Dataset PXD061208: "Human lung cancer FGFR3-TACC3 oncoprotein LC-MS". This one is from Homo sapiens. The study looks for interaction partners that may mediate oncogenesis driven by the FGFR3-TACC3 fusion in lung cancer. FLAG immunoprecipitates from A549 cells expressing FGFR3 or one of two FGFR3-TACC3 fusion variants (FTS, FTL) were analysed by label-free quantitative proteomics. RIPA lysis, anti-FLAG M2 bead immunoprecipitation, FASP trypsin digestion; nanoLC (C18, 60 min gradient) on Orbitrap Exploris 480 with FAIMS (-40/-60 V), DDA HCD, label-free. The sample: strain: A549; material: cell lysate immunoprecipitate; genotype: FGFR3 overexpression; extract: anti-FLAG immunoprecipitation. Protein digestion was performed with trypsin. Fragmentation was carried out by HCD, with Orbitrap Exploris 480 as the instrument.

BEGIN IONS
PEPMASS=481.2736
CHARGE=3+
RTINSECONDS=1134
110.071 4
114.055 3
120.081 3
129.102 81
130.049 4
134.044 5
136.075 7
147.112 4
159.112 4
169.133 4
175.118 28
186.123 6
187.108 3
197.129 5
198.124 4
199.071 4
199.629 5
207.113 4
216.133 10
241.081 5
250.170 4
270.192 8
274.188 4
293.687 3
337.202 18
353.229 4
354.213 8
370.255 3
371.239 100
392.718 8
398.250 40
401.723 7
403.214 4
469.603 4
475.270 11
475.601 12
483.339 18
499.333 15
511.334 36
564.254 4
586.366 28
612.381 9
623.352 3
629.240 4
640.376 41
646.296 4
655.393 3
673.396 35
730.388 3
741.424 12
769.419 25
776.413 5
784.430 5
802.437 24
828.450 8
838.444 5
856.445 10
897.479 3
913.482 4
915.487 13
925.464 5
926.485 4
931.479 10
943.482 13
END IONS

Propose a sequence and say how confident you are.
RLQIEESSKPVR - 0.99

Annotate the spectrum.
* 169.133 = int PV-CO
* 175.118 = y1+
* 186.123 = y3++
* 197.129 = int PV
* 198.124 = int SK-H2O
* 199.629 = b3++
* 216.133 = int SK
* 250.170 = y4++
* 270.192 = b2+
* 274.188 = y2+
* 293.687 = y5++
* 337.202 = y6++
* 353.229 = y3-H2O+
* 354.213 = y3-NH3+
* 370.255 = a3+
* 371.239 = y3+
* 392.718 = y7-H2O++
* 398.250 = b3+
* 401.723 = y7++
* 475.270 = prec-H2O+++
* 475.601 = prec-NH3+++
* 483.339 = a4+
* 499.333 = y4+
* 511.334 = b4+
* 586.366 = y5+
* 612.381 = a5+
* 623.352 = b5-NH3+
* 640.376 = b5+
* 673.396 = y6+
* 741.424 = a6+
* 769.419 = b6+
* 784.430 = y7-H2O+
* 802.437 = y7+
* 828.450 = a7+
* 838.444 = b7-H2O+
* 856.445 = b7+
* 915.487 = a8+
* 925.464 = b8-H2O+
* 931.479 = y8+
* 943.482 = b8+

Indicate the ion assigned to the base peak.
That peak, m/z 371.239, is y3+: the last 3 residues (PVR), charge 1+.

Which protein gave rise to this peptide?
General transcription factor IIF subunit 2 (GTF2F2, P13984), residues 129 to 140.

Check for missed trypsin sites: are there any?
Missed sites: 1, after R1.